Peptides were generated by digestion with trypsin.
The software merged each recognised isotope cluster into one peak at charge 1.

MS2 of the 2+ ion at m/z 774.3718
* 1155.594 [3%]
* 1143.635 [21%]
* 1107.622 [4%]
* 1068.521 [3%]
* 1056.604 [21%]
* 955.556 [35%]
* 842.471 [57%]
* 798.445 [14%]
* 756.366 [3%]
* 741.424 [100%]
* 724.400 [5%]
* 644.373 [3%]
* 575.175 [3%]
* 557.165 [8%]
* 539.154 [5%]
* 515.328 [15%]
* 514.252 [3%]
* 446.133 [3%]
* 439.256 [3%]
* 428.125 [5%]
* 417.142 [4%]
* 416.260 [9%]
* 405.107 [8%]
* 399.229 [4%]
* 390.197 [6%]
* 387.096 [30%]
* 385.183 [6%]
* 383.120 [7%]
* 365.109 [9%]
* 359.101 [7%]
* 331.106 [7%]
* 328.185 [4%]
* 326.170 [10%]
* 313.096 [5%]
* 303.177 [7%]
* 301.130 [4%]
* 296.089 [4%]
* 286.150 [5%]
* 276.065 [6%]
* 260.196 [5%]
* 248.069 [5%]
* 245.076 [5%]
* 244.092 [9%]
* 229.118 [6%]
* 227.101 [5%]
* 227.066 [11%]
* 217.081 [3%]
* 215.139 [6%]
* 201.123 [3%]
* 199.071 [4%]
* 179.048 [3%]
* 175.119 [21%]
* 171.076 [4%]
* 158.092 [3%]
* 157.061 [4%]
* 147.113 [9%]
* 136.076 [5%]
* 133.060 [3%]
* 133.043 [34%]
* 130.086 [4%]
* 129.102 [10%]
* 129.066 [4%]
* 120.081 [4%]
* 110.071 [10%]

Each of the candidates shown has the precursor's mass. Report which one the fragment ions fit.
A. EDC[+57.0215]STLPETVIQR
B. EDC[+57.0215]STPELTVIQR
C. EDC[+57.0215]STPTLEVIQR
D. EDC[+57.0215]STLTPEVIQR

Answer D: EDC[+57.0215]STLTPEVIQR.

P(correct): 0.99
Ion assignments:
- y1, 175.119
- y2, 303.177
- y3, 416.260
- y4, 515.328
- y5, 644.373
- y6, 741.424
- y7, 842.471
- y8, 955.556
- y9, 1056.604
- y10, 1143.635
- b2, 245.076
- b3, 405.107
- y1-17, 158.092
- y2-17, 286.150
- y6-17, 724.400
- b2-18, 227.066
- b3-18, 387.096
- b5-18, 575.175
- a2, 217.081
- EV-28 internal, 201.123
- TL internal, 215.139
- PE internal, 227.101
- EV internal, 229.118
- C[+57.0215]S internal, 248.069
- DC[+57.0215] internal, 276.065
- PEV internal, 326.170
- PEVI internal, 439.256
- immonium C(cam), 133.043